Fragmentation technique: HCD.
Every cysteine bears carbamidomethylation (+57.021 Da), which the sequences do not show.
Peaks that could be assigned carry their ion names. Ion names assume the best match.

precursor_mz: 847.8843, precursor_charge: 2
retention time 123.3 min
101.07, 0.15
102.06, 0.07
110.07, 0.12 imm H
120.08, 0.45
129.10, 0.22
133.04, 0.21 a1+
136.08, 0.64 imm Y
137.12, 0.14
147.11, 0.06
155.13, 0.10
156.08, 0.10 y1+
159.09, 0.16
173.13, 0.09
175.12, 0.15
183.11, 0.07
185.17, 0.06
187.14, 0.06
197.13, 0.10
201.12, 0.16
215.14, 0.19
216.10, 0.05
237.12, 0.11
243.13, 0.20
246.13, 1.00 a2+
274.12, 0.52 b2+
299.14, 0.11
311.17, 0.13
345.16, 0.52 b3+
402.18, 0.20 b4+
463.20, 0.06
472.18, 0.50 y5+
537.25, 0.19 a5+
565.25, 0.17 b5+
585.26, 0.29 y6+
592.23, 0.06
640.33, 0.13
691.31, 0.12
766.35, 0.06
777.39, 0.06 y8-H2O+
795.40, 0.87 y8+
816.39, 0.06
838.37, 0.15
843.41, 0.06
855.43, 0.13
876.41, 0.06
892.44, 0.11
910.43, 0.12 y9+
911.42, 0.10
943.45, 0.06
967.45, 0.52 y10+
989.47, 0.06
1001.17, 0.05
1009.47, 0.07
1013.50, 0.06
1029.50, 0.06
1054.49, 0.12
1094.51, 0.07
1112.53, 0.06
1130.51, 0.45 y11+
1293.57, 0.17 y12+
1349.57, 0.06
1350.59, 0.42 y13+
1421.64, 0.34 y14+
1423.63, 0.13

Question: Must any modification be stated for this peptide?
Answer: No reportable modification.

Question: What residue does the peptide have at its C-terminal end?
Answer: Residue: histidine (H).

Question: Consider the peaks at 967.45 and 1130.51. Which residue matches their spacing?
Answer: The residue mass of tyrosine (Y) is 163.06, which matches the gap of 163.06.

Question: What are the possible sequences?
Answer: CLAGYYGDPIIGSGDH - 99%

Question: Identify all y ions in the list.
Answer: y1, y5, y6, y8, y9, y10, y11, y12, y13 and y14.

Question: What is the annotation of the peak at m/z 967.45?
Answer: m/z 967.45 = y10+; the last 10 residues (GDPIIGSGDH), charge 1+.

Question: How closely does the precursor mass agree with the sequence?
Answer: The calculated m/z equals 847.8776; accordingly, the error equals +7.9 ppm.